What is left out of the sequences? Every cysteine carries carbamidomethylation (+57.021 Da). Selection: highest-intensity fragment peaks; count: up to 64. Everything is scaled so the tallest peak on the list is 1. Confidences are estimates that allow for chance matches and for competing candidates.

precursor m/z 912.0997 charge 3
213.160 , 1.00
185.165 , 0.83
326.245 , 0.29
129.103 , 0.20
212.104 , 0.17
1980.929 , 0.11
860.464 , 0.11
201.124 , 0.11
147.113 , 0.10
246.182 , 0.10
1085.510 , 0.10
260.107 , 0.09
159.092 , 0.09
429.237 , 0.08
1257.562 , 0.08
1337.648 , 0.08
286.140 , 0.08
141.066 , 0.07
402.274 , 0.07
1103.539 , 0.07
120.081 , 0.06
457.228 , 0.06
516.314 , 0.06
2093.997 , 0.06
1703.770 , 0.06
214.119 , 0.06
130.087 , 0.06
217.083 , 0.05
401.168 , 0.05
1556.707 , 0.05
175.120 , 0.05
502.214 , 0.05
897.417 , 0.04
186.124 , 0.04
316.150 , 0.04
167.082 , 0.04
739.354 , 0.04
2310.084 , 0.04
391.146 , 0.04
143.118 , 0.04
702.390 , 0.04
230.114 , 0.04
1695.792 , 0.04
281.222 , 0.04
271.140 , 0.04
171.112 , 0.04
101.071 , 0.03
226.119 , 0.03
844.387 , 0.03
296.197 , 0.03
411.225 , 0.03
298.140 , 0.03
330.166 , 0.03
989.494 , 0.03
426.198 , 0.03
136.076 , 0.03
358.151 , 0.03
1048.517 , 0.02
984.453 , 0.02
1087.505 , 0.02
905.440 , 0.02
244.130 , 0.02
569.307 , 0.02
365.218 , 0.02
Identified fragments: 101.071 (immonium Q) | 120.081 (immonium F) | 141.066 (b2-H2O) | 175.120 (y1) | 212.104 (b3-H2O) | 230.114 (b3) | 426.198 (b5-NH3) | 739.354 (y6) | 897.417 (y8) | 984.453 (y9) | 1085.510 (y10) | 1257.562 (y12) | 1556.707 (y15) | 1703.770 (y16)
Peptide call: GTAVNVMQMVFGNKGDTSGTGVCFTR
Certainty: 90%
Modified residues: only the fixed ones | Formula: C114H184N34O38S3 | Theoretical neutral mass: 2733.2673 Da | Share of listed intensity explained: 15% | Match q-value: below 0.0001 | Protein: Pyruvate, phosphate dikinase (ppdK, A0A0B7GVS2) | Location: 249-274 | Order not fixed by the main ion series: G1-A3, V4-V10, G12-K14, G15-D16, G19-T20, G21-T25
Probable second peptide in the scan: IVLVTDIGDIDDKSFNEGTWNGVVK (3+, m/z 912.14): 147.113 (y1) | 213.160 (b2) | 246.182 (y2) | 326.245 (b3) | 402.274 (y4) | 516.314 (y5) | 702.390 (y6) | 860.464 (y8) | 1103.539 (y10) | 1337.648 (y12) | 1695.792 (y15) | 1980.929 (y18) | 2093.997 (y19) | 2310.084 (y21)

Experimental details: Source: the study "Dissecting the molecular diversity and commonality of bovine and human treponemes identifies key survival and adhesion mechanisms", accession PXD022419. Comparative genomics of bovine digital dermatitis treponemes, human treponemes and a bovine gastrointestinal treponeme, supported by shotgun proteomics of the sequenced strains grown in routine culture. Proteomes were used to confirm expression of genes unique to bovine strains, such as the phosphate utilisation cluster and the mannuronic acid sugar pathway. Experimental condition: material: cell pellet. Cleavage enzyme: trypsin. The peptides were measured on Q Exactive.